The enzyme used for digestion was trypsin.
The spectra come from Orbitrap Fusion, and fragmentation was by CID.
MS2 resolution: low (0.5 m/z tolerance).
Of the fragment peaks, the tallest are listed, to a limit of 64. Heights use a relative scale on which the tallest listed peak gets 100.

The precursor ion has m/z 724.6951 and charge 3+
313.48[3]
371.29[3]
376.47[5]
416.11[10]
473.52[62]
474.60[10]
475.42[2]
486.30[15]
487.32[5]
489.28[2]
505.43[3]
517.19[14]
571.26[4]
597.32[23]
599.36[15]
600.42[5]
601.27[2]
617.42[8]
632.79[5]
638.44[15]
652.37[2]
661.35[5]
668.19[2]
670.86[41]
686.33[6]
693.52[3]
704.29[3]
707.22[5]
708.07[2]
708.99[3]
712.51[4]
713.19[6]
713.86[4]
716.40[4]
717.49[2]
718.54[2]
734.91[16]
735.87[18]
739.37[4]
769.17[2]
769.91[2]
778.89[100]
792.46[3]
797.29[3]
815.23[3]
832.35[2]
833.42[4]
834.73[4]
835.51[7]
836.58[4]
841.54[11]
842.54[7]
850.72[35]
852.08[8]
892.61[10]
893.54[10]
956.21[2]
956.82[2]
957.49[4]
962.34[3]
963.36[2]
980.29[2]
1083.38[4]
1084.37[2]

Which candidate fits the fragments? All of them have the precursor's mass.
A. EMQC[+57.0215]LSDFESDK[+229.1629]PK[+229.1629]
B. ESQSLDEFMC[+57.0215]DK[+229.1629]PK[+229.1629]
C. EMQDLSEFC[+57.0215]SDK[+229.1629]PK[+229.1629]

C - EMQDLSEFC[+57.0215]SDK[+229.1629]PK[+229.1629].

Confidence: 99%
Fragment matches:
m/z 778.89: y9^2
m/z 473.52: y2
m/z 670.86: y7^2
m/z 850.72: b12^2
m/z 597.32: y6^2
m/z 734.91: y8^2
m/z 486.30: b4-18
m/z 599.36: b5-18
m/z 638.44: y12^3
m/z 517.19: y5^2
m/z 841.54: b12-18^2
m/z 892.61: y11^2
m/z 474.60: y2 isotope
m/z 416.11: y3^2
m/z 617.42: b5
m/z 376.47: y1
m/z 833.42: b7
m/z 704.29: b6
m/z 371.29: b3-18
m/z 956.82: y12^2